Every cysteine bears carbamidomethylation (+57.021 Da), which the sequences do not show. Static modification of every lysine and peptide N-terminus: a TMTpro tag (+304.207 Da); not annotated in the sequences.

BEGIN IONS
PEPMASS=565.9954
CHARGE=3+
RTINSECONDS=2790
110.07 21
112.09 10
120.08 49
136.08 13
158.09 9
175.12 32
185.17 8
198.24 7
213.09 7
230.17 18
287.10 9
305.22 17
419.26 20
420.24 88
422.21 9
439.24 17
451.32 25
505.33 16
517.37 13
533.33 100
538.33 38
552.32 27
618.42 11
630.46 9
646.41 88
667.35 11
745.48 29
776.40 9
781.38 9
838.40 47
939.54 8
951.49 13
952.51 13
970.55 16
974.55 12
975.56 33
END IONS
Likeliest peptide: DIIVIGNDITYR (almost certain)
Chemical formula: C70[13C]7H127N17[15N]2O23
Monoisotopic mass: 1694.9528 Da
Intensity explained: 64%
Protein match: Acetyl-CoA carboxylase 1 (Acaca, Q5SWU9)
Location: 1675-1686
Taxon: Mus musculus
Measured neutral mass: 1694.964 Da
What each peak is:
b2	533.33
b1	420.24
b3	646.41
y7	838.40
y1	175.12
b4	745.48
y4	552.32
y3	439.24
whole tag	305.22
a2	505.33
imm. Y	136.08
y8	951.49
y5	667.35
a3	618.42
imm. R-NH3	112.09
y6	781.38
int GND	287.10
y3-NH3	422.21
y1-NH3	158.09

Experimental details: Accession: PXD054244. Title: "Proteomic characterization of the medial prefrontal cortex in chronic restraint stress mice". The sample was taken from Mus musculus. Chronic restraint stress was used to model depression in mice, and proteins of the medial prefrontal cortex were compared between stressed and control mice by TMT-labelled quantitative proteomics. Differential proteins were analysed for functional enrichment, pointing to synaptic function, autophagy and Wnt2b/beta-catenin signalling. Experimental condition: material: medial prefrontal cortex. Peptides were produced with trypsin as the protease. Measured on Orbitrap Fusion Lumos.